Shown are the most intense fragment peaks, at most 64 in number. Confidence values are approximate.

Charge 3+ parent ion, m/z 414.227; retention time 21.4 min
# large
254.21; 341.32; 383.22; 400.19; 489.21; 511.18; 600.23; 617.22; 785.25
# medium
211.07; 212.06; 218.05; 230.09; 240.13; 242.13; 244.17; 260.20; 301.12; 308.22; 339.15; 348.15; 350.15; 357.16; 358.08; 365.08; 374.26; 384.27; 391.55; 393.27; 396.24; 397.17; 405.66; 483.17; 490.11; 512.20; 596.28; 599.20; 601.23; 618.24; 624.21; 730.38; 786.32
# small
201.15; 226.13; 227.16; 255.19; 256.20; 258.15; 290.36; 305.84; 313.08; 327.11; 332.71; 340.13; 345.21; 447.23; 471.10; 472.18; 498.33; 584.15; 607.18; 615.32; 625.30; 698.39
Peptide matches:
  RPEQLQDNLK (0.99)
Modified residues: none
Elemental formula: C52H89N17O18
Backbone bonds with an ion: 7 of 9
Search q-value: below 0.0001
Protein's organism: Bacillus subtilis
Neutral mass: 1239.659 Da
Ions assigned:
  226.13 a2
  242.13 y2-H2O
  254.21 b2
  256.20 b4 2+
  260.20 y2
  374.26 y3
  383.22 b3
  384.27 b3 iso1
  489.21 y4
  490.11 y4 iso1
  511.18 b4
  512.20 b4 iso1
  617.22 y5
  618.24 y5 iso1
  624.21 b5
  625.30 b5 iso1
  730.38 y6

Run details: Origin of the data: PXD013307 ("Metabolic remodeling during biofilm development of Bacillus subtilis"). Organism: Bacillus subtilis subsp. subtilis NCIB 3610 = ATCC 6051 = DSM 10. Sample conditions: strain: NCIB 3610; material: pellicle biofilm cells; time: 28 h. For digestion, trypsin was used. The spectra were recorded with HCD fragmentation. MS2 resolution: low (0.5 m/z tolerance).